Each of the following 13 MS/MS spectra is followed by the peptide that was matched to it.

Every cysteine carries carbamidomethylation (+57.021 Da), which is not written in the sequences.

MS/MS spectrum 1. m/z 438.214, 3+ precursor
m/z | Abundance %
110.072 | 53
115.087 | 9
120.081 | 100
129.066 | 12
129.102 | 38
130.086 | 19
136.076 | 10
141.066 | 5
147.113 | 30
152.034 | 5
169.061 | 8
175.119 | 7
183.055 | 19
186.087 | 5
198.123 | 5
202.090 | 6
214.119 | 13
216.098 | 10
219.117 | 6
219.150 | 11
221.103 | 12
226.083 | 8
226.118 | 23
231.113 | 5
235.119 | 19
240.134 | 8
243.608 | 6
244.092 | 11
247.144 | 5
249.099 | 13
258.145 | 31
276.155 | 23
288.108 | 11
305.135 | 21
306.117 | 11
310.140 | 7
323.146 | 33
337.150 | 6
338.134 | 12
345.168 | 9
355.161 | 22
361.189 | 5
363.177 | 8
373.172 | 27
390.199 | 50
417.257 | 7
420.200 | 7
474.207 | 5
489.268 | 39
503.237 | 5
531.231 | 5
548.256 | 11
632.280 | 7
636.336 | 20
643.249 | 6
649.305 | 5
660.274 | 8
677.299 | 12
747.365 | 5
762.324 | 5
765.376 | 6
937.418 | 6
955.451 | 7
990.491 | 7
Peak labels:
147.113 y1
276.155 y2
390.199 y3
489.268 y4
636.336 y5
765.376 y6
990.491 y8
186.087 b2
323.146 b3
420.200 b4
548.256 b5
677.299 b6
129.102 y1-H2O
130.086 y1-NH3
258.145 y2-H2O
373.172 y3-NH3
747.365 y6-H2O
169.061 b2-NH3
305.135 b3-H2O
306.117 b3-NH3
202.090 b4-NH3²⁺
531.231 b5-NH3
660.274 b6-NH3
649.305 a6
198.123 int(PQ-CO)
214.119 int(VN)
216.098 int(NE-CO)
219.150 int(FV-CO)
226.083 int(NE-H2O)
226.118 int(PQ)
235.119 int(HP)
244.092 int(NE)
247.144 int(FV)
337.150 int(PQE-H2O)
355.161 int(PQE)
361.189 int(FVN)
363.177 int(QHP)
110.072 Imm-H
120.081 Imm-F
Sequence: GQHPQEFVNEK
Posterior probability: 0.99
Modifications: none; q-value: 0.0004; From protein: ATP-citrate synthase (LOC118278502, A0A9R0F5G6); Organism: Spodoptera frugiperda

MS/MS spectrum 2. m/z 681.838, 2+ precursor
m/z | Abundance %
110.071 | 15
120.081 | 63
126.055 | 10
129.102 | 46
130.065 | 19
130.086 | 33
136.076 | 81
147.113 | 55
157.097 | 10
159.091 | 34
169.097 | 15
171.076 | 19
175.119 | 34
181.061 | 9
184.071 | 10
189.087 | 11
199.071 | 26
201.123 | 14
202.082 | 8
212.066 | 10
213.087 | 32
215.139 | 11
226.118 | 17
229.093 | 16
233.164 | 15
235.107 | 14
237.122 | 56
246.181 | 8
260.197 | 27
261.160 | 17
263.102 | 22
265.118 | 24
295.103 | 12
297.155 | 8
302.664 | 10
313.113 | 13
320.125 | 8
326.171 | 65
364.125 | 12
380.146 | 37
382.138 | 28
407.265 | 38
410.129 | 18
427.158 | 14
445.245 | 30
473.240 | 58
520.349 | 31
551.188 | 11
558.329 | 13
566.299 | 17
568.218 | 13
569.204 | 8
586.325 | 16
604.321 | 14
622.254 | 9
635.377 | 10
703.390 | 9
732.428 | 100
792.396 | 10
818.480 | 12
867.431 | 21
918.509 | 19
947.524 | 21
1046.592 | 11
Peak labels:
147.113 y1
260.197 y2
407.265 y3
520.349 y4
635.377 y5
732.428 y6
918.509 y7
129.102 y1-H2O
130.086 y1-NH3
199.071 b2-H2O
313.113 b3-H2O
427.158 b4-H2O
189.087 a2
326.171 int(PDI)
473.240 int(PDIF)
586.325 int(PDIFI)
120.081 Imm-F
159.091 Imm-W
Sequence: ESNNWPDIFIK
Posterior probability: 0.99
Modifications: none; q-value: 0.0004; From protein: Integrator complex subunit 1 isoform X1 (LOC118275732, A0A9R0EVC6); Organism: Spodoptera frugiperda

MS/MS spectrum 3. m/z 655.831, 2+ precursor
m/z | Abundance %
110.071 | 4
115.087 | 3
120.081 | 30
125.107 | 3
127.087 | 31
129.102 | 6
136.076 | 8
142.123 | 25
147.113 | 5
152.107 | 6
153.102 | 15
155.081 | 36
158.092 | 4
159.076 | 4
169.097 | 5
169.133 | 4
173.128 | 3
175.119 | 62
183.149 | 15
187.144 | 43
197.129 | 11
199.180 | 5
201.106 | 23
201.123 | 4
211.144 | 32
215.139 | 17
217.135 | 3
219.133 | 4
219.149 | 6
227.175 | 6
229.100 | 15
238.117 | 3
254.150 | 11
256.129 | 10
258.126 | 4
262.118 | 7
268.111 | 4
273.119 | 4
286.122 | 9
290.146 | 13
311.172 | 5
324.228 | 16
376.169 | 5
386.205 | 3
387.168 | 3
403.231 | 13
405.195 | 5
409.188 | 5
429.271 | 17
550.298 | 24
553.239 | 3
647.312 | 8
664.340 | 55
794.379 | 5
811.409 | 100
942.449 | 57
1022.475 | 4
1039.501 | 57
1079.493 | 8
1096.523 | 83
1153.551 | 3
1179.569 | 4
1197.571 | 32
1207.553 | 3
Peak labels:
175.119 y1
290.146 y2
403.231 y3
550.298 y4
664.340 y5
811.409 y6
942.449 y7
1039.501 y8
1096.523 y9
1197.571 y10
215.139 b2
158.092 y1-NH3
273.119 y2-NH3
386.205 y3-NH3
794.379 y6-NH3
1022.475 y8-NH3
1079.493 y9-NH3
1179.569 y10-H2O
197.129 b2-H2O
254.150 b3-H2O
187.144 a2
127.087 int(GP-CO)
155.081 int(GP)
159.076 int(TG)
201.106 int(PM-CO)
229.100 int(PM)
238.117 int(TGP-H2O)
256.129 int(TGP)
262.118 int(FN)
286.122 int(GPM)
376.169 int(PMF)
387.168 int(TGPM)
409.188 int(FNF)
120.081 Imm-F
Sequence: ITGPMFNFLDR
Posterior probability: 0.99
Modifications: none; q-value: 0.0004

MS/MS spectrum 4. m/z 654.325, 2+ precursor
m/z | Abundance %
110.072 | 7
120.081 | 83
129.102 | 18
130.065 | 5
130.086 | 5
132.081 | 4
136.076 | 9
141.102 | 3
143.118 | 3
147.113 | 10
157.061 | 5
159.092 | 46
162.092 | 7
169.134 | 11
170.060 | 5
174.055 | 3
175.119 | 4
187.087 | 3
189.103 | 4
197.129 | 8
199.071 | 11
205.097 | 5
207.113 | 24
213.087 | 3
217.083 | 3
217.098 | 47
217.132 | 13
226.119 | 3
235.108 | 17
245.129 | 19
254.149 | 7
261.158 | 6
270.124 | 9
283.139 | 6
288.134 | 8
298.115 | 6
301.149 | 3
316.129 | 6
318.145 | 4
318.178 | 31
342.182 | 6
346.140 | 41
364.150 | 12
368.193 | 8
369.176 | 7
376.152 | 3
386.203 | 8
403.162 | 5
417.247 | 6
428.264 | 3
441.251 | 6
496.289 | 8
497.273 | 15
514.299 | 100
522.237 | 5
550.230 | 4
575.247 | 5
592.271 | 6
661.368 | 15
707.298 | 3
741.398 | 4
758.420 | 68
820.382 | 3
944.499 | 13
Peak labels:
147.113 y1
261.158 y2
318.178 y3
417.247 y4
514.299 y5
661.368 y6
758.420 y7
944.499 y8
235.108 b2
364.150 b3
550.230 b4
129.102 y1-H2O
130.086 y1-NH3
301.149 y3-NH3
497.273 y5-NH3
741.398 y7-NH3
217.098 b2-H2O
346.140 b3-H2O
207.113 a2
522.237 a4
169.134 int(PV-CO)
197.129 int(PV)
199.071 int(SE-H2O)
217.083 int(SE)
217.132 int(PF-CO)
245.129 int(PF)
254.149 int(PVG)
288.134 int(EW-CO)
316.129 int(EW)
342.182 int(PFP)
368.193 int(PVGN)
403.162 int(SEW)
441.251 int(PFPV)
120.081 Imm-F
159.092 Imm-W
Sequence: FSEWPFPVGNK
Posterior probability: 0.99
Modifications: none; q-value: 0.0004; From protein: Lipid droplet-regulating VLDL assembly factor AUP1 (LOC118272570, A0A9R0EM16); Organism: Spodoptera frugiperda

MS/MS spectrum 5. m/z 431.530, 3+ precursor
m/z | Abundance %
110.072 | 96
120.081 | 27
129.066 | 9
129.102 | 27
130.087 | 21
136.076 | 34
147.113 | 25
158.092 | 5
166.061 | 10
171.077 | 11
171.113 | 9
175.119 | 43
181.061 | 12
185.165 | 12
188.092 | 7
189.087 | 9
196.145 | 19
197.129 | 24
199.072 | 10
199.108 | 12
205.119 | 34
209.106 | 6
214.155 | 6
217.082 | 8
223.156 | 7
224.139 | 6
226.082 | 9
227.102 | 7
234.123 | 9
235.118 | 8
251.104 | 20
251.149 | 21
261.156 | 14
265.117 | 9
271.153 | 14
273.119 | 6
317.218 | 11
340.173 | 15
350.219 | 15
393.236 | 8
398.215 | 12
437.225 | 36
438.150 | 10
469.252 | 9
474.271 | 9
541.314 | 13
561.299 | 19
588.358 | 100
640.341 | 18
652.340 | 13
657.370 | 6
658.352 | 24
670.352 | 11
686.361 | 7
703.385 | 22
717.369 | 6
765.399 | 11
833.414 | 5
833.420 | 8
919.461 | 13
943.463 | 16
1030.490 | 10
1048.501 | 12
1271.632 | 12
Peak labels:
147.113 y1
317.218 y3
541.314 y5
670.352 y6
833.414 y7
129.102 y1-H2O
130.087 y1-NH3
652.340 y6-H2O
226.082 b2-H2O
110.072 Imm-H
136.076 Imm-Y
Sequence: ENTDYESHGIK
Posterior probability: 0.99
Modifications: none; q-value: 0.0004

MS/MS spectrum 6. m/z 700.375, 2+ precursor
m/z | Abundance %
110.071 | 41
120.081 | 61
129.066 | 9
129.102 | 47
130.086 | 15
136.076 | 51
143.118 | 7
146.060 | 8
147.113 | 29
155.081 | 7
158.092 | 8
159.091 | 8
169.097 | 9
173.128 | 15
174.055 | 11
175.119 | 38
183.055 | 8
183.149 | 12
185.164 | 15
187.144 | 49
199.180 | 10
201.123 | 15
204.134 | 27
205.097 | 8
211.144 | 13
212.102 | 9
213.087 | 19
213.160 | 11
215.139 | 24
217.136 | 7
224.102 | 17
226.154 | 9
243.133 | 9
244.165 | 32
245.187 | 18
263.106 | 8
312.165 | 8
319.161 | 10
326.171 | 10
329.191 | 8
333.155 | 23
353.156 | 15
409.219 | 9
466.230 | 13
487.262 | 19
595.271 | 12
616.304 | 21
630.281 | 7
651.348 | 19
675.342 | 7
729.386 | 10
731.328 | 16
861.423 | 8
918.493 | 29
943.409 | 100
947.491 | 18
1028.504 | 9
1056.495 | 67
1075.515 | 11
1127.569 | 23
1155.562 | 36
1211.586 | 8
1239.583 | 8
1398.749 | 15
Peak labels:
245.187 y2
630.281 b5
731.328 b6
943.409 b8
1056.495 b9
1155.562 b10
1028.504 a9
1127.569 a10
326.171 int(PDI)
Sequence: TNREETPDIVII
Posterior probability: 0.90
Modifications: none; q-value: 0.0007

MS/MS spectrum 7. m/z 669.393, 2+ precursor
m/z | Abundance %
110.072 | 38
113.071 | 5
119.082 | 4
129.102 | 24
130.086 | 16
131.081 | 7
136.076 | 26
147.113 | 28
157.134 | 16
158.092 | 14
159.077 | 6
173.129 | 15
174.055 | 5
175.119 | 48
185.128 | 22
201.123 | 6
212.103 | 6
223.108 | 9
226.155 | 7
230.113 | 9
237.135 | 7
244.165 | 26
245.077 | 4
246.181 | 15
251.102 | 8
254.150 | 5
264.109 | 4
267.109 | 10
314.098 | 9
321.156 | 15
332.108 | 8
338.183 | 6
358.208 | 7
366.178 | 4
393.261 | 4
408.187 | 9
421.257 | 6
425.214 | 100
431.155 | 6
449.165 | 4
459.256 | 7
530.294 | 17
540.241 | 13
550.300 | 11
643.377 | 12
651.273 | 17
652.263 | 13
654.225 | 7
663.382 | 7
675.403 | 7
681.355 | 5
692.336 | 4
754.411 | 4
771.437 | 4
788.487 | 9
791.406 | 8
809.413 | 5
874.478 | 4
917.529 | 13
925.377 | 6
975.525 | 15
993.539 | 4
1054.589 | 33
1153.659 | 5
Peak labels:
147.113 y1
246.181 y2
675.403 y6
788.487 y7
917.529 y8
1054.589 y9
1153.659 y10
185.128 b2
421.257 b4
550.300 b5
663.382 b6
993.539 b9
129.102 y1-H2O
130.086 y1-NH3
874.478 b8-H2O
975.525 b9-H2O
157.134 a2
393.261 a4
366.178 int(VHE)
110.072 Imm-H
Sequence: ALVHEITQTVVK
Posterior probability: 0.99
Modifications: none; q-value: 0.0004

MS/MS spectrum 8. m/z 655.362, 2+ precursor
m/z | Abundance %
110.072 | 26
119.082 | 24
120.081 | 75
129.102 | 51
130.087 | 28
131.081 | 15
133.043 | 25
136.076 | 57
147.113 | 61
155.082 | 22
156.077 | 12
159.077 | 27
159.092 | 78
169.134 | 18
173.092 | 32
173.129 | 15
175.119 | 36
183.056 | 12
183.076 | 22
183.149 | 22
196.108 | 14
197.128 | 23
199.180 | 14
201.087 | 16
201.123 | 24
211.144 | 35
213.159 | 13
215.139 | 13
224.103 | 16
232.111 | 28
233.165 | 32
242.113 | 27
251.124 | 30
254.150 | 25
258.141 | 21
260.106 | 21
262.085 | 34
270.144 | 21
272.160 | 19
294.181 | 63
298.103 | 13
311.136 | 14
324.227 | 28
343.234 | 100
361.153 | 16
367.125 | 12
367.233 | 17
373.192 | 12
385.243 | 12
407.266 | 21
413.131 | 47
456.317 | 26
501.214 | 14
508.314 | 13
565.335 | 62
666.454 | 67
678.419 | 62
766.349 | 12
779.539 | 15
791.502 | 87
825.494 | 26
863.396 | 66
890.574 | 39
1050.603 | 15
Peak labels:
147.113 y1
294.181 y2
407.266 y3
508.314 y4
565.335 y5
678.419 y6
791.502 y7
890.574 y8
1050.603 y9
159.077 b2
129.102 y1-H2O
130.087 y1-NH3
242.113 b3-H2O
501.214 b5-H2O
131.081 a2
254.150 int(IGT-H2O)
272.160 int(IGT)
361.153 int(TCV)
373.192 int(CVI)
385.243 int(IIGT)
120.081 Imm-F
133.043 Imm-C(cam)
Sequence: GTTCVIIGTLFK
Posterior probability: 0.99
Modifications: only the fixed ones; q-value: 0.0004

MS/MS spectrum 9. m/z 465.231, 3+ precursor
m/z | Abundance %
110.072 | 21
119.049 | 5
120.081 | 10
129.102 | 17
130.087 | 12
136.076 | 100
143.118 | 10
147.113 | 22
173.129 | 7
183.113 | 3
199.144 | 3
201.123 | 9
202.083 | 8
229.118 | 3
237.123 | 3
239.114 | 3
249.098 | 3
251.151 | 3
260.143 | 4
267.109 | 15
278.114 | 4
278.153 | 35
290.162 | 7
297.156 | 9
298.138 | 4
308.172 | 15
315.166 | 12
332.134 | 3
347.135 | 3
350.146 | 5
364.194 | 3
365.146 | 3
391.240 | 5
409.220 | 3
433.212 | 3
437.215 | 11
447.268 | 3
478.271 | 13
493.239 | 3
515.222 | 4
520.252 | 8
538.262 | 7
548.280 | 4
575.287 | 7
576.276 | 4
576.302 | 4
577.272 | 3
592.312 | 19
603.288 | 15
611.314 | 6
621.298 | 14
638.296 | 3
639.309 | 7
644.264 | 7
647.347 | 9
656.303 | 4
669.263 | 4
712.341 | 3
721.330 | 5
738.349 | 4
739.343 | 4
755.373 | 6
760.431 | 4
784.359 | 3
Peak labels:
147.113 y1
278.153 y2
391.240 y3
478.271 y4
297.156 y5²⁺
129.102 y1-H2O
130.087 y1-NH3
260.143 y2-H2O
575.287 y5-H2O
576.276 y5-NH3
784.359 b7-NH3
Sequence: KPAKCESDSLMK
Posterior probability: 0.90
Modifications: only the fixed ones; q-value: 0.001; From protein: SFRICE_012193 (SFRICE_012193, A0A2H1VI88); Organism: Spodoptera frugiperda

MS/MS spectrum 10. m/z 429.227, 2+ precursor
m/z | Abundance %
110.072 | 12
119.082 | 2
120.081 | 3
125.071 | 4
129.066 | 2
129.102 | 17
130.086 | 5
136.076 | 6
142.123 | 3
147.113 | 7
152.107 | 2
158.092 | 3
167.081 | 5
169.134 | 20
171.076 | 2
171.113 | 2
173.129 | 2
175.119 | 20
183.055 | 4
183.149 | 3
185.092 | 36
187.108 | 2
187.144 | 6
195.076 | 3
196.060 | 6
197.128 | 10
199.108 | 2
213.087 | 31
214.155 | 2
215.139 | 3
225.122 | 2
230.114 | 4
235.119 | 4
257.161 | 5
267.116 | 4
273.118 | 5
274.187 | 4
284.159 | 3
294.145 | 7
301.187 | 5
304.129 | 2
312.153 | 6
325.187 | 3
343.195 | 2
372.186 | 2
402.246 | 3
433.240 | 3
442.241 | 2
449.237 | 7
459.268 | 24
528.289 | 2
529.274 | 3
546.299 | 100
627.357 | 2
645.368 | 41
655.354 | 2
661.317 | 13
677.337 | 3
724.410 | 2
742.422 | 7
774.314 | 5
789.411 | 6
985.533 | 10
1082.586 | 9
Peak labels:
175.119 y1
274.187 y2
402.246 y3
459.268 y4
546.299 y5
645.368 y6
742.422 y7
213.087 b2
312.153 b3
158.092 y1-NH3
257.161 y2-NH3
442.241 y4-NH3
528.289 y5-H2O
529.274 y5-NH3
627.357 y6-H2O
724.410 y7-H2O
195.076 b2-H2O
294.145 b3-H2O
185.092 a2
284.159 a3
169.134 int(PV-CO)
187.108 int(VS)
197.128 int(PV)
273.118 int(SGQ)
372.186 int(VSGQ)
Sequence: DPVSGQVR
Posterior probability: 0.99
Modifications: none; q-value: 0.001

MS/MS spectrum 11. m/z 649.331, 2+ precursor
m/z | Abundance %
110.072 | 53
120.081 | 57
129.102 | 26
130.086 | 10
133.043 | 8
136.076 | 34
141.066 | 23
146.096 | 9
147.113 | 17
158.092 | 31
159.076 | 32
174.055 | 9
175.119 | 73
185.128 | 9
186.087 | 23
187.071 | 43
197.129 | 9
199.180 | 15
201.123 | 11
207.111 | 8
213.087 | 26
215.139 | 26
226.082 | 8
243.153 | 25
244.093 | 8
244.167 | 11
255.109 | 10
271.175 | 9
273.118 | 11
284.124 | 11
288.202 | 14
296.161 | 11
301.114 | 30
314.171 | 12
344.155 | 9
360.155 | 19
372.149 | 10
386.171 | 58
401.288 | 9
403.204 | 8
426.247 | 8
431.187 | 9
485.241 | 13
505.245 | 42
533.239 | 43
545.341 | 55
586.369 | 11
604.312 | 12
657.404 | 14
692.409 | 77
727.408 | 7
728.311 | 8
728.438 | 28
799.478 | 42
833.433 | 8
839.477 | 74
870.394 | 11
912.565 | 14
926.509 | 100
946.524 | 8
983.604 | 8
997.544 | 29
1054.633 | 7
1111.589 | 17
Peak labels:
175.119 y1
288.202 y2
401.288 y3
545.341 y5
692.409 y6
839.477 y7
926.509 y8
997.544 y9
1111.589 y10
187.071 b2
301.114 b3
372.149 b4
158.092 y1-NH3
271.175 y2-NH3
159.076 a2
273.118 a3
344.155 a4
186.087 int(NA)
201.123 int(SL)
226.082 int(EN-H2O)
244.093 int(EN)
120.081 Imm-F
Sequence: GENASFFGSLLR
Posterior probability: 0.99
Modifications: none; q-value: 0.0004

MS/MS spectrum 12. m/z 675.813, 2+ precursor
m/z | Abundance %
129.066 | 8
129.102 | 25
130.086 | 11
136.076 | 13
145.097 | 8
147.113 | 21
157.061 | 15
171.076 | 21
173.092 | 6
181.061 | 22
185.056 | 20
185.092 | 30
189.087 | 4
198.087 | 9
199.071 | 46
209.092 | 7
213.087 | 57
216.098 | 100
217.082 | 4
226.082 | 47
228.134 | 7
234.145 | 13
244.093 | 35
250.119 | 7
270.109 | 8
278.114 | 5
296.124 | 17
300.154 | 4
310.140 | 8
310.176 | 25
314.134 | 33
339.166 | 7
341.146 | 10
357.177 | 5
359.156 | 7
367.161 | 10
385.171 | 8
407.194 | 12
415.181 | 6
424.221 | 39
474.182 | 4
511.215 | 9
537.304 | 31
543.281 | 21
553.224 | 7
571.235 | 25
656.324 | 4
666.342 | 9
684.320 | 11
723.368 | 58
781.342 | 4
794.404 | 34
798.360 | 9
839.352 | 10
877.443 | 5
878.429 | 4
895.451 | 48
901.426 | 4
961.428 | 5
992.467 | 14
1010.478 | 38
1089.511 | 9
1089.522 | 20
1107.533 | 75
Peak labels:
147.113 y1
310.176 y2
424.221 y3
537.304 y4
666.342 y5
723.368 y6
794.404 y7
895.451 y8
1010.478 y9
1107.533 y10
244.093 b2
341.146 b3
129.102 y1-H2O
130.086 y1-NH3
407.194 y3-NH3
877.443 y8-H2O
878.429 y8-NH3
992.467 y9-H2O
1089.522 y10-H2O
226.082 b2-H2O
216.098 a2
129.066 int(AG)
145.097 int(TA-CO)
173.092 int(TA)
185.092 int(PD-CO)
189.087 int(DT-CO)
199.071 int(DT-H2O)
213.087 int(PD)
217.082 int(DT)
228.134 int(IN)
250.119 int(NY-CO)
278.114 int(NY)
296.124 int(PDT-H2O)
300.154 int(GEI)
314.134 int(PDT)
339.166 int(EIN-H2O)
357.177 int(EIN)
359.156 int(TAGE)
385.171 int(PDTA)
571.235 int(PDTAGE)
136.076 Imm-Y
Sequence: NEPDTAGEINYK
Posterior probability: 0.99
Modifications: none; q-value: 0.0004

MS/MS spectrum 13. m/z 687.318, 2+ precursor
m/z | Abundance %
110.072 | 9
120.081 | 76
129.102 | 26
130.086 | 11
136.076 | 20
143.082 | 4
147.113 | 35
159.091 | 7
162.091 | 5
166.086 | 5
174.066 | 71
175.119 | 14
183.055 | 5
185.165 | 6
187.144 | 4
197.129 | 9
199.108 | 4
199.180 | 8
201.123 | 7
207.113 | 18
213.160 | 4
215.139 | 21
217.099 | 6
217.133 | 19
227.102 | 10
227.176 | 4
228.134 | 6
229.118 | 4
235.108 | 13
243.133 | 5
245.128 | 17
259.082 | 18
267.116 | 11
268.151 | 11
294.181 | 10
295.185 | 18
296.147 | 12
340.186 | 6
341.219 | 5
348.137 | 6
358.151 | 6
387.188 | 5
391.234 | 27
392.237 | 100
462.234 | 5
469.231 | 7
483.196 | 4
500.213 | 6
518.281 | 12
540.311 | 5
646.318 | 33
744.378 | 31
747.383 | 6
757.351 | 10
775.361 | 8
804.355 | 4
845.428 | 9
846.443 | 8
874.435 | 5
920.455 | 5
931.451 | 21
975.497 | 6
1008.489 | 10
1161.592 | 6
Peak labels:
147.113 y1
518.281 y4
744.378 y6
845.428 y7
1008.489 y8
235.108 b2
129.102 y1-H2O
130.086 y1-NH3
387.188 y3-H2O
217.099 b2-H2O
348.137 b3-H2O
207.113 a2
340.186 int(PEL)
469.231 int(PELE)
120.081 Imm-F
136.076 Imm-Y
Sequence: FSMYTPELEEK
Posterior probability: 0.99
Modifications: none; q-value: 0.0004; From protein: Isochorismatase domain-containing protein 1 (LOC118280026, A0A9R0DIW2); Organism: Spodoptera frugiperda

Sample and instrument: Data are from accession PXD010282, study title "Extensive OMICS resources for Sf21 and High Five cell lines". Organisms in this study: Spodoptera frugiperda and Trichoplusia ni. Cell pellets lysed by sonication in RapiGest, reduced/alkylated, TCA precipitated, LysC/trypsin digested, HLB desalted, offline high-pH RP fractionation into 10 pooled fractions; nanoLC-MS/MS DDA HCD on Orbitrap Fusion Lumos. Proteolysis: trypsin. Fragments with a clear isotope pattern were recalculated as singly charged ions.